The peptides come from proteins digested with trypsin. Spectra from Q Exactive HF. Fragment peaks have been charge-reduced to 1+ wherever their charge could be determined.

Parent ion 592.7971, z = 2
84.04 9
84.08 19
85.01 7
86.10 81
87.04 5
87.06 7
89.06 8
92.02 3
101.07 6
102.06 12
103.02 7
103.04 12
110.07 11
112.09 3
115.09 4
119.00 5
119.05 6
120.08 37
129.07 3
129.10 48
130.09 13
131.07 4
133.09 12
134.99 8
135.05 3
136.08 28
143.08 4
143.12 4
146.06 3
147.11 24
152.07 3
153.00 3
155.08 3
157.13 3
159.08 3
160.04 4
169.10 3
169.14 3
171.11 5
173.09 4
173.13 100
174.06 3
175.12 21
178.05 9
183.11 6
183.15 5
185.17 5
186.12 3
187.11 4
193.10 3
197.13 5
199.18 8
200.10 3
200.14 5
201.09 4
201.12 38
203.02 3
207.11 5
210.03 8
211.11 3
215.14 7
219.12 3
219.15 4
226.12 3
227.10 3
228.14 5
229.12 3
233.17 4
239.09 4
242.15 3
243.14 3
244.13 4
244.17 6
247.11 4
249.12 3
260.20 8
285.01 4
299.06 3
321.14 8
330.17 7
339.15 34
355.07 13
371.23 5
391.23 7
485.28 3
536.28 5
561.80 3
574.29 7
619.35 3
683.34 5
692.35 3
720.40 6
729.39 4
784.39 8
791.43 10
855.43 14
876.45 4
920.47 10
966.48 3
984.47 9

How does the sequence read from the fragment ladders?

Given a precursor m/z of 592.7971 and a charge of 2+, the neutral mass equals 1183.580 Da.

y series, C-terminal residue first, counted from water plus a proton (19.018):
y1 147.11: +128.09 = K
y2 260.20: +113.09 = L/I
y4 536.28: +276.08 = tentatively E + M(+15.99), order unknown
y5 683.34: +147.06 = F
y6 784.39: +101.05 = T
y7 855.43: +71.04 = A
y8 984.47: +129.04 = E
From the end of the y ladder to the whole peptide (MH+): 200.12 = tentatively L/I + S, or T + V, order unknown

b ladder, starting at 1.007 for a proton, read from the N-terminus:
b2 201.12: +200.11 = tentatively L/I + S, or T + V, order unknown
b3 330.17: +129.05 = E

Putting the steps together: [gap 200.11]EATF[gap 276.08]LK. This is not a full sequence. L is written for L/I.

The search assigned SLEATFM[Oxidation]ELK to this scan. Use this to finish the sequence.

SL accounts for the 200.11 gap (calc. 200.116).
M[Oxidation]E accounts for the 276.08 gap (calc. 276.078).
The peptide's calculated mass is 1183.579 Da.

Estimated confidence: secure
Ions assigned: 147.11 = y1 | 260.20 = y2 | 536.28 = y4 | 683.34 = y5 | 784.39 = y6 | 855.43 = y7 | 984.47 = y8 | 201.12 = b2 | 330.17 = b3 | 129.10 = y1-H2O | 130.09 = y1-NH3 | 371.23 = y3-H2O | 720.40 = y6-CH4SO | 791.43 = y7-CH4SO | 920.47 = y8-CH4SO | 966.48 = y8-H2O | 183.11 = b2-H2O | 173.13 = a2 | 84.04 = immonium E-H2O | 84.08 = immonium K-NH3 | 86.10 = immonium L/I | 102.06 = immonium E | 120.08 = immonium F